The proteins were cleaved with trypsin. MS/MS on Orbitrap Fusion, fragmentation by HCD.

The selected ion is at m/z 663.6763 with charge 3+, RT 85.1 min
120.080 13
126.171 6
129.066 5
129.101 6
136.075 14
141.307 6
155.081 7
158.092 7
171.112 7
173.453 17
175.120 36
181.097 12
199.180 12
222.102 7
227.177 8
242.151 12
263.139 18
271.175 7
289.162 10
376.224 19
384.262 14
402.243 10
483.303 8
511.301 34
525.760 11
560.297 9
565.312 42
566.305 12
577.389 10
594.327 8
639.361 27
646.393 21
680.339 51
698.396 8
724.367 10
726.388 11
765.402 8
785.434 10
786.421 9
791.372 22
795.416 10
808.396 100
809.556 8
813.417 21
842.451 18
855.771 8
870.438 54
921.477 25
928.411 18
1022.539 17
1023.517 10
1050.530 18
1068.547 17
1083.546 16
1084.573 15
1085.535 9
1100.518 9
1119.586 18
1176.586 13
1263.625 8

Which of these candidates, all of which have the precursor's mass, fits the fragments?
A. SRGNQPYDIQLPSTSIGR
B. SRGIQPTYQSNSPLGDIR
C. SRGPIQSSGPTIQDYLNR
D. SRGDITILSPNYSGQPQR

Best fit: C
Number of matched b and y ions: 1 for A, 4 for B, 18 for C and 1 for D.

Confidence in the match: 0.99
Peak assignments:
136.08	imm(Y)
155.08	int(GP)
158.09	y1-NH3
175.12	y1
242.15	int(IQ)
289.16	y2
402.24	y3
483.30	a5
511.30	b5
525.76	b11-H2O²⁺
560.30	y9²⁺
565.31	y4
639.36	b6
680.34	y5
698.40	a7
726.39	b7
785.43	a8
791.37	y6-NH3
795.42	b8-H2O
808.40	y6
813.42	b8
842.45	a9
870.44	b9
921.48	y7
1022.54	y8
1050.53	b11-H2O
1068.55	b11
1119.59	y9
1176.59	y10
1263.63	y11